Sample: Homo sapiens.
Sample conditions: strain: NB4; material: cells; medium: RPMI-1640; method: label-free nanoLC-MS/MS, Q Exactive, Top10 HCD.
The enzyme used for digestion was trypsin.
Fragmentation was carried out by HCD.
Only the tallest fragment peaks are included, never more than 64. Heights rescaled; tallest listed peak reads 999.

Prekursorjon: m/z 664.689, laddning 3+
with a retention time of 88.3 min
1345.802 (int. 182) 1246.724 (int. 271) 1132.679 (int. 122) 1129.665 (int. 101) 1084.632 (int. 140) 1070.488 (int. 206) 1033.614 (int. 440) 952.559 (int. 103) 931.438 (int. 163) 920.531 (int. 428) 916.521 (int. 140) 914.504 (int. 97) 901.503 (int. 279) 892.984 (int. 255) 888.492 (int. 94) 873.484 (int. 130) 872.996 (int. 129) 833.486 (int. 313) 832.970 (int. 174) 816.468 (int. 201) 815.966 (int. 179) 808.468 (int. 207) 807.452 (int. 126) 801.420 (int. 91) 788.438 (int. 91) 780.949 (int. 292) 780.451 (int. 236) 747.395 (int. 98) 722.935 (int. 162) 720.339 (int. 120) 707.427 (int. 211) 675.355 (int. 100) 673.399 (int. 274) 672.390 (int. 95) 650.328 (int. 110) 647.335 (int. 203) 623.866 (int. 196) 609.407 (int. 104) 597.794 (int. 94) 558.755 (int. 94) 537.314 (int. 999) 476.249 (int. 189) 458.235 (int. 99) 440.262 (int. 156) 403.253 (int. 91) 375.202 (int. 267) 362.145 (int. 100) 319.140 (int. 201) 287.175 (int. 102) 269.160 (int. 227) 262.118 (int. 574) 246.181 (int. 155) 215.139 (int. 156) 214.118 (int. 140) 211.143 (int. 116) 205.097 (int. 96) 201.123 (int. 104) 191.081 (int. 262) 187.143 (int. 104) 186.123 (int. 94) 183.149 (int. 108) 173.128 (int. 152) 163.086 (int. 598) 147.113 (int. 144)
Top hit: (+43.01)-FGNADVVNVLSSHHLIVK (0.90)
Theoretical neutral mass: 1991.0589 Da
Bond coverage: 13 of 17
From protein: Ankyrin repeat and LEM domain-containing protein 2 (ANKLE2, Q86XL3)
Location: 422-439
Species: Homo sapiens
Neutral mass: 1991.045 Da
Stretches of unproven order: S11-H13, H14-I16
Annotation: y1 (147.113); a1 (163.086); LS-CO internal (173.128); VN-CO internal (186.123); b1 (191.081); LS internal (201.123); VN internal (214.118); y2 (246.181); b3 (362.145); y5 (609.407); y11++ (623.866); y12++ (673.399); y13++ (722.935); y14++ (780.451); y14++ iso1 (780.949); y15-NH3++ (807.452); y15++ (815.966); y7-NH3 (816.468); y16++ (872.996); y17-NH3++ (892.984); y17++ (901.503); y8 (920.531); y9 (1033.614); y10 (1132.679); y11 (1246.724); y12 (1345.802)